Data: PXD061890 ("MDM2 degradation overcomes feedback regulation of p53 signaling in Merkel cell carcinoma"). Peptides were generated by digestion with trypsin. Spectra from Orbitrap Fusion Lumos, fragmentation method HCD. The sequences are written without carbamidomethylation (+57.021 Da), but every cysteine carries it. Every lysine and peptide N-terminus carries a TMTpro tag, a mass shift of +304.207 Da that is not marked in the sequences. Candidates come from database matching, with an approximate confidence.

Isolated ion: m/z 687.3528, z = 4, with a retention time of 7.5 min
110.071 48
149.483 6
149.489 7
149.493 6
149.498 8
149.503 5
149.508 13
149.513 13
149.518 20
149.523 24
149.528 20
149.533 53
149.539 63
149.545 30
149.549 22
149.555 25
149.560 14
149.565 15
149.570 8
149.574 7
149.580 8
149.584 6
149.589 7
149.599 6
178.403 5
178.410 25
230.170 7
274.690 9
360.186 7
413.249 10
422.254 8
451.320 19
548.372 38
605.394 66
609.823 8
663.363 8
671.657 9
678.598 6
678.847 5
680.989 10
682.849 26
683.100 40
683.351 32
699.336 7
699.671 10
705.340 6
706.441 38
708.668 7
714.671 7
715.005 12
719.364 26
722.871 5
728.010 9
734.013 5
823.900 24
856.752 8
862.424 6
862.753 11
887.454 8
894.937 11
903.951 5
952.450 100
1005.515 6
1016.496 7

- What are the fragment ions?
  451.320 y1 +K, 548.372 y2 +P, 274.690 y2^2+, 605.394 y3 +G, 706.441 y4 +T, 422.254 y5^2+ +H, 663.363 b4, 1005.515 b7 +VNE, 609.823 b9^2+ +GR, 722.871 b11^2+ +PE, 823.900 b13^2+ +SD, 894.937 b15^2+ +AA, 952.450 b16^2+ +D, 680.989 b17^3+ +H, 714.671 b18^3+ +T, 413.249 y5-H2O^2+, 682.849 p-H2O^4+, 683.100 p-NH3^4+, 110.071 Imm-H, 683.351 p-NH3^4+ M+1, 715.005 b18^3+ M+1

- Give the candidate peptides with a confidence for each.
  {"AEGTVNEGRPESDAADHTGPK": "99%"}